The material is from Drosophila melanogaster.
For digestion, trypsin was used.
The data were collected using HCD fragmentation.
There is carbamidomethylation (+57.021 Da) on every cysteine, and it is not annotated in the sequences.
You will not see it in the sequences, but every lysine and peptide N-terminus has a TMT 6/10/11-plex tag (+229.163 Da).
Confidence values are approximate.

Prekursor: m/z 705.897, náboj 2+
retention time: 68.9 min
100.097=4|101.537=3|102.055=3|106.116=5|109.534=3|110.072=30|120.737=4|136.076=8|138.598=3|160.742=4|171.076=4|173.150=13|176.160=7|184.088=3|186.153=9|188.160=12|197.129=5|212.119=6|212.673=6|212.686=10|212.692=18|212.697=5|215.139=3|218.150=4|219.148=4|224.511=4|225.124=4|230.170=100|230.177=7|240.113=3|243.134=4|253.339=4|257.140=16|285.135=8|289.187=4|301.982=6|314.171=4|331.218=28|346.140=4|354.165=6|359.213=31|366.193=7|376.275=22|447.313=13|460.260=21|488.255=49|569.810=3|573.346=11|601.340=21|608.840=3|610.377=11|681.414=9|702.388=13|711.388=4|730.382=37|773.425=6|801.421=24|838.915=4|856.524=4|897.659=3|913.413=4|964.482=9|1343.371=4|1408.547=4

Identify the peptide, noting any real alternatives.
EELEAYAK (99%)

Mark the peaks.
376.275 y1; 447.313 y2; 610.377 y3; 681.414 y4; 359.213 b1; 488.255 b2; 601.340 b3; 730.382 b4; 801.421 b5; 964.482 b6; 331.218 a1; 460.260 a2; 573.346 a3; 702.388 a4; 773.425 a5; 215.139 internal-EL-CO; 225.124 internal-EL-H2O; 243.134 internal-EL; 314.171 internal-LEA; 102.055 imm E; 136.076 imm Y; 230.170 cleaved tag

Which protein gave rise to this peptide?
Claspin (Claspin, Q8IRB5), residues 569 to 576.